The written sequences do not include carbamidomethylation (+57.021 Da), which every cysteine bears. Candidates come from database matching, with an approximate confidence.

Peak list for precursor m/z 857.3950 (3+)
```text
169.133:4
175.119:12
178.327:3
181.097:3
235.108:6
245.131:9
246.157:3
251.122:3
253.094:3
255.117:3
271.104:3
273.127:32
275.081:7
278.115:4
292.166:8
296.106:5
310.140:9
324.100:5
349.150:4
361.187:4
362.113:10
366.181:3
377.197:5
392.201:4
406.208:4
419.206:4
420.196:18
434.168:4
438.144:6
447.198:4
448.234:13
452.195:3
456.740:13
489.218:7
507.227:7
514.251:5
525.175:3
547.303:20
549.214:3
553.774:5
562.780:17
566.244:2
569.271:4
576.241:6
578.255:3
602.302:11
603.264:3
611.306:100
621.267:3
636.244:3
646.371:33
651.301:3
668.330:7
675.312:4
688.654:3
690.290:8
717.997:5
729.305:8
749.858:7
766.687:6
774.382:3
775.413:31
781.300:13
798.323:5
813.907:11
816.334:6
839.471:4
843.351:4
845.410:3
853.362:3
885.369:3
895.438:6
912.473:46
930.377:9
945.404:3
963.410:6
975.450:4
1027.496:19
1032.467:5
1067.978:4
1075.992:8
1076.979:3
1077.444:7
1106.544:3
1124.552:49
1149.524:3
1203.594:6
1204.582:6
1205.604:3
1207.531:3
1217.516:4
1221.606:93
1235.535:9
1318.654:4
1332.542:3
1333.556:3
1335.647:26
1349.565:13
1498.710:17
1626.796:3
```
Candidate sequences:
#1 (fo)-LMFSNCYKYNPPDHEVVAMAR (probable)
PTMs: formylation on the N-terminus; Molecular formula: C113H168N30O33S3; Precursor mass error: +3.1 ppm; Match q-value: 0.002; Measured neutral mass: 2569.163 Da; Order taken from the database: L1-M2
Identified fragments: 175.119: y1, 235.108: int FS, 245.131: a2, 246.157: y2, 253.094: int DH, 255.117: b2-H2O, 273.127: b2, 275.081: int NC, 278.115: int YN, 292.166: int YK, 296.106: int CY-CO, 310.140: int PPD, 324.100: int CY, 349.150: int FSN, 362.113: int SNC, 377.197: y3, 392.201: a3, 406.208: int KYN, 420.196: b3, 438.144: int NCY, 447.198: int PPDH, 448.234: y4, 452.195: int CYK, 456.740: y8++, 489.218: b4-H2O, 507.227: b4, 514.251: y9++, 525.175: int SNCY, 547.303: y5, 553.774: y10-H2O++, 562.780: y10++, 569.271: int YKYN, 576.241: int PPDHE, 578.255: int PDHEV, 602.302: y11-H2O++, 603.264: b5-H2O, 611.306: y11++, 621.267: b5, 646.371: y6, 668.330: y12++, 675.312: int PPDHEV, 749.858: y13++, 766.687: y19+++, 775.413: y7, 781.300: b6, 813.907: y14++, 895.438: y15++, 912.473: y8, 975.450: y16++, 1027.496: y9, 1032.467: y17++, 1075.992: y18++, 1106.544: y10-H2O, 1124.552: y10, 1149.524: y19++, 1203.594: y11-H2O, 1204.582: y11-NH3, 1217.516: b9-H2O, 1221.606: y11, 1332.542: b10-NH3, 1333.556: b10-NH3 13C, 1335.647: y12, 1349.565: b10, 1498.710: y13, 1626.796: y14

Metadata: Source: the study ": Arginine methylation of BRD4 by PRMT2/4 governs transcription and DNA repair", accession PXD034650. The sample was prepared from Homo sapiens. Experimental condition: strain: HEK293T; material: Myc-BRD4 immunoprecipitate gel band; genotype: overexpression of Myc-BRD4. The proteins were cleaved with trypsin. The mass spectrometer used was Orbitrap Fusion Lumos, with HCD as the fragmentation method.